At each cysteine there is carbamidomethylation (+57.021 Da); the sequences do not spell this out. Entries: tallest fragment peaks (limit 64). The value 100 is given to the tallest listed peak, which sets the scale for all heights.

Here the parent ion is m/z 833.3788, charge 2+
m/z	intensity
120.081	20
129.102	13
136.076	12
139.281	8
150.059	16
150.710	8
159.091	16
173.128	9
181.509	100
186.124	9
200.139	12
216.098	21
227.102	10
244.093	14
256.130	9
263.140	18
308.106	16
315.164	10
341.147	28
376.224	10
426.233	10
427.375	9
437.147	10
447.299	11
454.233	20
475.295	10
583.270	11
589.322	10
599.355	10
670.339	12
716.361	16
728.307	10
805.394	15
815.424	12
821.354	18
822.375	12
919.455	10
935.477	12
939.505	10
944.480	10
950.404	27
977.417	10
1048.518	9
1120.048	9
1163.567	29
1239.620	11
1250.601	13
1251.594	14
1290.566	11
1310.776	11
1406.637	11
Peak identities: y1 +M = 150.059; y2 +I = 263.140; y3 +I = 376.224; y6 +PEN = 716.361; y8 +VE = 944.480; b2 +FC = 308.106; b3 +E = 437.147; b7 = 821.354; b8 +E = 950.404; internal-PEN = 341.147; internal-PENI = 454.233; F immonium = 120.081
Peptide: FCEDIGVEPENIIM 0.99
Molecular formula: C72H112N16O25S2 | Calculated monoisotopic mass: 1664.7426 Da | Precursor error: +0.3 ppm | Share of listed intensity explained: 28% | Peptide ends: one end was not made by the enzyme

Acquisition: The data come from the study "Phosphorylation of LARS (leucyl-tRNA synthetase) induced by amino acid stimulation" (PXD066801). The material is from Homo sapiens. Conditions of this sample: strain: HEK293T; material: cells; genotype: overexpression of FLAG-tagged LARS; extract: anti-FLAG affinity purification, in-gel digest of LARS band. Proteolytic enzyme: trypsin. Measured on Orbitrap Eclipse.